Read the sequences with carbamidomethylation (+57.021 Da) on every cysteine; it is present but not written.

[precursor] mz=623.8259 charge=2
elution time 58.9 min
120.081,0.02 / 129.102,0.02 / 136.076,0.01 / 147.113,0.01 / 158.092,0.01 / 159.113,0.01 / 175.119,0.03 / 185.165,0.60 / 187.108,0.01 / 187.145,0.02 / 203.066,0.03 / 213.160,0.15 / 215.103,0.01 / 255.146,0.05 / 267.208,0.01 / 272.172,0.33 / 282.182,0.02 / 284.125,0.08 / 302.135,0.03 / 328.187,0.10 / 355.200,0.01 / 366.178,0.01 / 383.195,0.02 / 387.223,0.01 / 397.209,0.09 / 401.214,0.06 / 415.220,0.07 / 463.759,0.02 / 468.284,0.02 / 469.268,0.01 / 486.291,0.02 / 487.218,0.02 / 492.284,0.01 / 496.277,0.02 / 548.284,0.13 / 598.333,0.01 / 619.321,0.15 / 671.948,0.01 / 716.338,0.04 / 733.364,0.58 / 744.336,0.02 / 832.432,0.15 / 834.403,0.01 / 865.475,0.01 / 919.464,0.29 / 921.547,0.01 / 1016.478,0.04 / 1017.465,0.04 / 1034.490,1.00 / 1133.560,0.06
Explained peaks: {"175.12": "y1 +R", "272.17": "y2 +P", "401.21": "y3 +E", "548.28": "y4 +F", "619.32": "y5 +A", "733.36": "y6 +N", "832.43": "y7 +V", "919.46": "y8 +S", "1034.49": "y9 +D", "1133.56": "y10 +V", "213.16": "b2 +LV", "328.19": "b3 +D", "415.22": "b4 +S", "158.09": "y1-NH3", "255.15": "y2-NH3", "716.34": "y6-NH3", "1016.48": "y9-H2O", "1017.47": "y9-NH3", "397.21": "b4-H2O", "496.28": "b5-H2O", "185.17": "a2", "387.22": "a4", "159.11": "int SV-CO", "187.11": "int SV", "203.07": "int DS", "215.10": "int VD", "284.13": "int VDS-H2O", "302.14": "int VDS", "120.08": "immonium F"}
Plausible peptides:
1. LVDSVNAFEPR (0.99)
Modifications: none
Measured neutral mass: 1245.637 Da

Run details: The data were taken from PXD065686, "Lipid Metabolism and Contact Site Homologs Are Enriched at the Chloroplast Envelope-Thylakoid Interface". organism=Lathyrus oleraceus. The sample: material: chloroplast membrane fraction; extract: sucrose gradient membrane fraction, in-gel tryptic digest. The digestion used trypsin. Which instrument? Orbitrap Eclipse.